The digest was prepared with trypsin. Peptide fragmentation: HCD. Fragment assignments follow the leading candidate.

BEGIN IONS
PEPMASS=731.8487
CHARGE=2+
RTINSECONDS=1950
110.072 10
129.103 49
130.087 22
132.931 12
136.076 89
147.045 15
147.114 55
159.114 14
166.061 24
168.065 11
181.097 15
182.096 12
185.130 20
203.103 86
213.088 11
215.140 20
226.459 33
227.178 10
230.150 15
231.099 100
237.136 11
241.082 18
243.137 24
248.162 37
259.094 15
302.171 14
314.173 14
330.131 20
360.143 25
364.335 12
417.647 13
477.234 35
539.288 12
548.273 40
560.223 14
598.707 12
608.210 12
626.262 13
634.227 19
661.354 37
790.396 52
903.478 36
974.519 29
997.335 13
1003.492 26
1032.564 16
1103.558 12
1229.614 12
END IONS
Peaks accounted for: y1 = 147.11 | y2 = 248.16 | y4 = 477.23 | y5 = 548.27 | y6 = 661.35 | y7 = 790.40 | y8 = 903.48 | y9 = 974.52 | y10 = 1103.56 | b2 = 231.10 | b3 = 360.14 | b5 = 560.22 | y1-H2O = 129.10 | y1-NH3 = 130.09 | y2-H2O = 230.15 | b2-H2O = 213.09 | a2 = 203.10 | AI internal = 185.13 | IE-CO internal = 215.14 | EE-H2O internal = 241.08 | IE internal = 243.14 | EE internal = 259.09 | EAI internal = 314.17 | EEA internal = 330.13
Proposed peptide: TEEEAIELANDTK
Conf.: confident
PTMs: none
Molecular formula: C60H99N15O27
Theoretical neutral mass: 1461.6835 Da
Precursor mass error: -0.4 ppm
Matched intensity: 65%
Bond coverage: 10 of 12
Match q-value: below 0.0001
Observed mass: 1461.683 Da